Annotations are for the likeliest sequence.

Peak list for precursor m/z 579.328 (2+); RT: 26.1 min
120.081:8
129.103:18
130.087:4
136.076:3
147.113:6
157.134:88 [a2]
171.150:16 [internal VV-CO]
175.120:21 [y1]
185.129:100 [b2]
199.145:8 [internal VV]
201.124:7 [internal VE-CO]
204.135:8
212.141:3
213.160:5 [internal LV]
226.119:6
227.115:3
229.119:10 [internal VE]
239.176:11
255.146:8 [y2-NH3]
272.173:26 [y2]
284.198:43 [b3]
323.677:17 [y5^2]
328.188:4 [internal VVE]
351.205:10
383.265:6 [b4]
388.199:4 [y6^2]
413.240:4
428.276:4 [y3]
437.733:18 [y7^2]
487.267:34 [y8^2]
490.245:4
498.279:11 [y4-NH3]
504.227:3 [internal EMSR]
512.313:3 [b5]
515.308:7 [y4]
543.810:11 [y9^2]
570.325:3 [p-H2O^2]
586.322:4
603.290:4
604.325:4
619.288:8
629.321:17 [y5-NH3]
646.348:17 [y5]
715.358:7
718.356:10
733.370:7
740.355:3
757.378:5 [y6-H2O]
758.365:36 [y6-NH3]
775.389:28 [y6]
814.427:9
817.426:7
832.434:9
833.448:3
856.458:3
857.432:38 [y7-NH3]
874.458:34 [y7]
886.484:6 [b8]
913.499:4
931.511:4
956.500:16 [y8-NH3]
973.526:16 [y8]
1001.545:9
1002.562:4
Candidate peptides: {"ALVVEMSRPR": "high"}
Elemental formula: C49H88N16O14S; Backbone bonds with an ion: 9 of 9; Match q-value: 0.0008; Taxon: Homo sapiens; Neutral mass: 1156.641 Da

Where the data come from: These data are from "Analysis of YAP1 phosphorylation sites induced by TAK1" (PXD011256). The sample derives from Homo sapiens. Conditions of this sample: strain: HEK293T; material: cells; genotype: Flag-YAP with HA-TAK1 overexpression; extract: anti-Flag immunoprecipitate (YAP). The sample was digested using trypsin. Instrument: LTQ Orbitrap Elite, HCD.